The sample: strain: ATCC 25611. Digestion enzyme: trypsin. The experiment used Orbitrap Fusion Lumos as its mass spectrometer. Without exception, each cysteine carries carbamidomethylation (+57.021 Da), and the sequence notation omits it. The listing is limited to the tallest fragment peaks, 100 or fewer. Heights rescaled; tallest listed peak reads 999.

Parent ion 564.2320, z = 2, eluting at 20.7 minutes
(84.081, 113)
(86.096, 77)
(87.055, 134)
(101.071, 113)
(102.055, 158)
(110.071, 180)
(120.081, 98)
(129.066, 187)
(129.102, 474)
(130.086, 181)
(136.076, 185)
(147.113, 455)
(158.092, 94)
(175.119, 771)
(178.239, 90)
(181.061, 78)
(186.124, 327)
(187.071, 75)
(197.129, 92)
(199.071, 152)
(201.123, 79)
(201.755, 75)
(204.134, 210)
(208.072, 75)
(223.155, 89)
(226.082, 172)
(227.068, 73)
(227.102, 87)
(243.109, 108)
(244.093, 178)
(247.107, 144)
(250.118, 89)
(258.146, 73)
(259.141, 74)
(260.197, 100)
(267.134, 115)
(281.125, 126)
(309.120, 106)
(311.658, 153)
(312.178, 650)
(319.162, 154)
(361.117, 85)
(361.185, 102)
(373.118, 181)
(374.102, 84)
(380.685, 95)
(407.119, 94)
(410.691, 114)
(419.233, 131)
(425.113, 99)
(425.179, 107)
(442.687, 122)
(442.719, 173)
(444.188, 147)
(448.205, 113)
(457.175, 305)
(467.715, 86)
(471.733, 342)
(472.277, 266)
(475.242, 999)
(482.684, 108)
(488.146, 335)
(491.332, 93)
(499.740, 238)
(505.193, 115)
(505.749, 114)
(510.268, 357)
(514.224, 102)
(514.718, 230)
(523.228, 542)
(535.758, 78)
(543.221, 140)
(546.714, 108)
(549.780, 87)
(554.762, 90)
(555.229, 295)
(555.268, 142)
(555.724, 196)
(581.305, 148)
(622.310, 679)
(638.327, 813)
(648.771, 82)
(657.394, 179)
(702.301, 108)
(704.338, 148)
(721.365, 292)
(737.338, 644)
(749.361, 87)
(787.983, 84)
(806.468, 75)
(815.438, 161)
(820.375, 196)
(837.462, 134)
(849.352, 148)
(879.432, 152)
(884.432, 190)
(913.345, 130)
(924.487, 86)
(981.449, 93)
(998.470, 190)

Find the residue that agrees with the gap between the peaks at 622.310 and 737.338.
Gap of 115.028 observed, consistent with residue mass 115.027 for aspartate (D).

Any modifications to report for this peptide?
Yes, the following: oxidation on M3.

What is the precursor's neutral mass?
1126.449 Da, obtained as 2 × (m/z − 1.00728).

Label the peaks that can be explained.
87.06: N immonium; 102.06: a1; 110.07: H immonium; 120.08: F immonium; 136.08: Y immonium; 158.09: y1-NH3; 175.12: y1; 226.08: b2-H2O; 227.07: b2-NH3; 244.09: b2; 311.66: y4^2; 312.18: y2; 373.12: b3-H2O; 374.10: b3-NH3; 410.69: y6-CH4SO^2; 442.69: y6^2; 475.24: y3; 488.15: b4-H2O; 555.23: precursor-H2O^2; 555.72: precursor-NH3^2; 622.31: y4; 737.34: y5; 820.38: y6-CH4SO

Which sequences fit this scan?
ENM[Oxidation]DFYHR 99%